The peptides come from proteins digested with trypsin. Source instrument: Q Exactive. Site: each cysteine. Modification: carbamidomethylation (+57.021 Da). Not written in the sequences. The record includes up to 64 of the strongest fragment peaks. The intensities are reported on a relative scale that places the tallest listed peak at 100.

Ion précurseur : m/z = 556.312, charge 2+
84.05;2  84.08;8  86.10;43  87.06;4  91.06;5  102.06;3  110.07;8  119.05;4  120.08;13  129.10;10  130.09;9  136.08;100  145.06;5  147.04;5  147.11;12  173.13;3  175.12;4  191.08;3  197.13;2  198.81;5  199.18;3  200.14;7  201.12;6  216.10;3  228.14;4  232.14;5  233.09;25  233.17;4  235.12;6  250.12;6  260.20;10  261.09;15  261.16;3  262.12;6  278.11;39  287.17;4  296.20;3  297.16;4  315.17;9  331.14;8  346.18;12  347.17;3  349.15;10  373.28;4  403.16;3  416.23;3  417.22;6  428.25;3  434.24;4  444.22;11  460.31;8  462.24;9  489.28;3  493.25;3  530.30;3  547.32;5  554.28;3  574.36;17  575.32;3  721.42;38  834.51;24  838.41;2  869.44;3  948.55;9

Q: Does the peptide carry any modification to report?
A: The answer is no.

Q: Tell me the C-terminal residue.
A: Lysine, K.

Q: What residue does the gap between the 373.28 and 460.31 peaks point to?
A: Gap: 87.03 | Match: serine (S) | Residue mass: 87.03

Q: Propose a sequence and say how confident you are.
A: YNIFNSLIK [high]

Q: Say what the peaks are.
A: y1 +K = 147.11; y2 +I = 260.20; y3 +L = 373.28; y4 +S = 460.31; y5 +N = 574.36; y6 +F = 721.42; y7 +I = 834.51; y8 +N = 948.55; b2 +YN = 278.11; y1-H2O = 129.10; y1-NH3 = 130.09; b2-NH3 = 261.09; a2 = 250.12; internal SL-CO = 173.13; internal NI-CO = 200.14; internal SL = 201.12; internal NI = 228.14; internal IF-CO = 233.17; internal IF = 261.16; internal FN = 262.12; internal FNS-H2O = 331.14; internal FNS = 349.15; internal IFNS = 462.24; Imm-K-NH3 = 84.08; Imm-L/I = 86.10; Imm-N = 87.06; Imm-F = 120.08; Imm-Y = 136.08
Likely interfering peptide: SGAVIPHVYAAGEVTGGVHGANR, charge 4, m/z 555.54; its peaks: b2 = 145.06; y1 = 175.12; b3 = 216.10; b4 = 315.17; b5 = 428.25; y5 = 554.28